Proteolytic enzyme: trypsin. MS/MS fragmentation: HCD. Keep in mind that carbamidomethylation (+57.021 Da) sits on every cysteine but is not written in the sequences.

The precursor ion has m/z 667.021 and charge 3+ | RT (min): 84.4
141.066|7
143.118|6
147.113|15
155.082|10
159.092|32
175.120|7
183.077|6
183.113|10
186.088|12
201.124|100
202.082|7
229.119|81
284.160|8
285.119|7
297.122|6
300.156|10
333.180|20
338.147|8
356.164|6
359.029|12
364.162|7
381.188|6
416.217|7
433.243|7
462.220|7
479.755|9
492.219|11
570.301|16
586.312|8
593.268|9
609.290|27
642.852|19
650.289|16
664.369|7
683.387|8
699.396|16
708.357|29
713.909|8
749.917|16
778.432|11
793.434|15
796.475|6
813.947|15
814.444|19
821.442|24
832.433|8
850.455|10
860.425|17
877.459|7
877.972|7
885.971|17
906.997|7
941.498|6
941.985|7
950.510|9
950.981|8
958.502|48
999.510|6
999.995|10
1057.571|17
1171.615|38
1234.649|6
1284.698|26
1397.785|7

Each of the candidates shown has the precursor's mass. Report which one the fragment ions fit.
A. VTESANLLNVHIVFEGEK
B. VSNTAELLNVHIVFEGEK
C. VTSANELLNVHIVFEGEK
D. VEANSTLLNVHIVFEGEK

Option D, VEANSTLLNVHIVFEGEK.

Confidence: very high
Annotation: y1 at 147.113; y3 at 333.180; y4 at 462.220; y5 at 609.290; y6 at 708.357; y7 at 821.442; y8 at 958.502; y8++ at 479.755; y9 at 1057.571; y10 at 1171.615; y10++ at 586.312; y11 at 1284.698; y11++ at 642.852; y12 at 1397.785; y12++ at 699.396; y13++ at 749.917; y14++ at 793.434; y15++ at 850.455; y16++ at 885.971; b2 at 229.119; b3 at 300.156; y16-NH3++ at 877.459; y17-H2O++ at 941.498; y17-NH3++ at 941.985; a2 at 201.124; internal AN at 186.088; internal NS at 202.082; internal NSTL at 416.217